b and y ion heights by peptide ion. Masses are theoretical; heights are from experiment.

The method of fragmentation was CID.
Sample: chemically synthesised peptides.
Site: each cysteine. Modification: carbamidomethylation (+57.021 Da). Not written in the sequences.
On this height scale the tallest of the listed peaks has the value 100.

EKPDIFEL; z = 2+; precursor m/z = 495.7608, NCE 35
  235.62 | 3 "b4^2"
  258.14 | 5 "b2"
  261.14 | 35 "y2"
  355.20 | 8 "b3"
  365.69 | 14 "b6^2"
  408.21 | 82 "y3"
  430.21 | 98 "b7^2"
  431.24 | 44 "y7^2"
  470.22 | 5 "b4"
  521.30 | 3 "y4"
  583.31 | 20 "b5"
  636.32 | 3 "y5"
  730.38 | 23 "b6"
  733.38 | 100 "y6"
  859.42 | 67 "b7"
  861.47 | 5 "y7"

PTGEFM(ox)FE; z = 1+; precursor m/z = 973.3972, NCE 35
  295.13 | 6 "y2"
  385.17 | 17 "b4"
  442.16 | 13 "y3"
  532.24 | 34 "b5"
  589.23 | 26 "y4"
  679.28 | 48 "b6"
  718.28 | 2 "y5"
  775.30 | 17 "y6"
  826.34 | 100 "b7"
  876.34 | 11 "y7"

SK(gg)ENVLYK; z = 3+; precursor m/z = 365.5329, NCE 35
  147.11 | 5 "y1"
  165.59 | 4 "b2^2"
  212.13 | 11 "y3^2"
  230.11 | 3 "b3^2"
  261.67 | 5 "y4^2"
  287.14 | 4 "b4^2"
  310.18 | 38 "y2"
  318.69 | 6 "y5^2"
  330.18 | 7 "b2"
  336.67 | 52 "b5^2"
  383.21 | 12 "y6^2"
  393.21 | 10 "b6^2"
  423.26 | 100 "y3"
  459.22 | 3 "b3"
  474.74 | 1 "b7^2"
  504.28 | 1 "y7^2"
  522.33 | 7 "y4"
  573.26 | 13 "b4"
  636.37 | 2 "y5"
  672.33 | 12 "b5"
  765.41 | 1 "y6"

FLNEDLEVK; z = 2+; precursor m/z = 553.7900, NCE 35
  246.18 | 6 "y2"
  261.16 | 23 "b2"
  375.22 | 8 "y3"
  423.71 | 5 "y7^2"
  480.26 | 4 "y8^2"
  488.31 | 10 "y4"
  504.25 | 4 "b4"
  603.33 | 11 "y5"
  619.27 | 3 "b5"
  732.38 | 15 "y6"
  846.42 | 100 "y7"
  861.40 | 4 "b7"
  959.50 | 5 "y8"
  960.47 | 5 "b8"

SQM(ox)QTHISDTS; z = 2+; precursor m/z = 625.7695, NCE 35
  207.10 | 5 "y2"
  216.10 | 8 "b2"
  322.12 | 9 "y3"
  363.13 | 3 "b3"
  409.16 | 3 "y4"
  421.69 | 2 "b7^2"
  465.21 | 4 "b8^2"
  491.19 | 6 "b4"
  518.22 | 6 "y9^2"
  522.24 | 23 "y5"
  573.25 | 100 "b10^2"
  582.25 | 9 "y10^2"
  592.24 | 8 "b5"
  659.30 | 9 "y6"
  729.30 | 9 "b6"
  760.35 | 7 "y7"
  842.38 | 23 "b7"
  888.41 | 6 "y8"
  929.41 | 17 "b8"
  1035.44 | 18 "y9"
  1044.44 | 16 "b9"